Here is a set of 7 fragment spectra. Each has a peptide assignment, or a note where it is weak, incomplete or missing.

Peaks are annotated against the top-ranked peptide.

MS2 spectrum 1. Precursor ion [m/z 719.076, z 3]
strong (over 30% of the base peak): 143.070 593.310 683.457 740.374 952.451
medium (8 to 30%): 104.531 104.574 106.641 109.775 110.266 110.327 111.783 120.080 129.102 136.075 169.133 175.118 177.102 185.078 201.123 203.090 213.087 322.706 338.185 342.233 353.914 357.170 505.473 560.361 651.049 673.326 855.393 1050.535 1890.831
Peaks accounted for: none
Proposed sequence: none found

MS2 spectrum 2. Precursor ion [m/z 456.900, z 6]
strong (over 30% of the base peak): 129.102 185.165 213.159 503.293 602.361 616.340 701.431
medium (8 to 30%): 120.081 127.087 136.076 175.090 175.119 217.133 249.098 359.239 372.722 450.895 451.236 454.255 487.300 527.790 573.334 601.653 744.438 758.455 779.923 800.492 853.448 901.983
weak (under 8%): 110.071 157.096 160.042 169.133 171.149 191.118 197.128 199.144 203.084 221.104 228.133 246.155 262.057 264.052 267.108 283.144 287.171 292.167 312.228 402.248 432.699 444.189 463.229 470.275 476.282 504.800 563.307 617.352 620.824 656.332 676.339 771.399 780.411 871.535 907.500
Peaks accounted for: none
Proposed sequence: unknown

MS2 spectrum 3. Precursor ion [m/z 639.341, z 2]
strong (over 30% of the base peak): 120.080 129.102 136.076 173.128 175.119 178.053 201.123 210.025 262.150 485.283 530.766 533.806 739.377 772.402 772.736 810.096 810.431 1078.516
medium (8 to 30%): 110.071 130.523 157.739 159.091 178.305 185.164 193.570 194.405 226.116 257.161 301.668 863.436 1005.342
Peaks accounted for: none
Proposed sequence: unidentified

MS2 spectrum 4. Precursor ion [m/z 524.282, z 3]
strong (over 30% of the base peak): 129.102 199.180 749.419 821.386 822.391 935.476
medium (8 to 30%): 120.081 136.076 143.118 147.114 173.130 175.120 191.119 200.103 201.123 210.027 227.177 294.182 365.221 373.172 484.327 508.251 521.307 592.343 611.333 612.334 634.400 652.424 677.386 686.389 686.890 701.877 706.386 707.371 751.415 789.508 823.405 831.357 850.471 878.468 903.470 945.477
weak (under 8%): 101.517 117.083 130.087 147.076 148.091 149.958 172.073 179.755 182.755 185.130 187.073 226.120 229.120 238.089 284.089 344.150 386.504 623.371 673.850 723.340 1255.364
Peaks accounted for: none
Proposed sequence: no confident match

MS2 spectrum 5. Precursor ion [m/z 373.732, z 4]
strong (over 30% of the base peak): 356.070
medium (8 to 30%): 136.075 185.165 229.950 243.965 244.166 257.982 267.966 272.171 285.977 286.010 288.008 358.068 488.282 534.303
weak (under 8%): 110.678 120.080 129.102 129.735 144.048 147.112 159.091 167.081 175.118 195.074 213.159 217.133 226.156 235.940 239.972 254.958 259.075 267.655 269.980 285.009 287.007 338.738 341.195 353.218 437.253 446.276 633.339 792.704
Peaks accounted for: none
Proposed sequence: no confident match

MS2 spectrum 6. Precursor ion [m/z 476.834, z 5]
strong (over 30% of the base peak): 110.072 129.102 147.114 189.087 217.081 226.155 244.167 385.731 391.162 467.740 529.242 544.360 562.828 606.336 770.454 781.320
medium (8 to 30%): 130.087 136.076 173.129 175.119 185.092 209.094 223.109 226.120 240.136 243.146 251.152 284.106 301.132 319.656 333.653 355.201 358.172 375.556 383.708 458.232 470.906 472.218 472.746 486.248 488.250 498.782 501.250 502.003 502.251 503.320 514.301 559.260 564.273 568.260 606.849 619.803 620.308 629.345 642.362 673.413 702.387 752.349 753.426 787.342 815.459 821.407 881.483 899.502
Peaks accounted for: none
Proposed sequence: not identified

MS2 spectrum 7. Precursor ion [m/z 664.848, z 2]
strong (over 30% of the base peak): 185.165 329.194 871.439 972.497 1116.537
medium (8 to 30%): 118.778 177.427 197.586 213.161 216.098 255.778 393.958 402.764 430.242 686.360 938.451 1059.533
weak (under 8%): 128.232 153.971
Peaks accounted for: none
Proposed sequence: no confident match

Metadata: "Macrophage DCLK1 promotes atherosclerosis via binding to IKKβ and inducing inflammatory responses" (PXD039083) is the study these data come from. Organism of origin: Homo sapiens. The sample: strain: HEK293T; material: cell lysate immunoprecipitate; genotype: Flag-DCLK1 overexpression; extract: co-immunoprecipitation. Digestion: trypsin. The fragmentation method was HCD, and the measurements were made on Q Exactive Plus.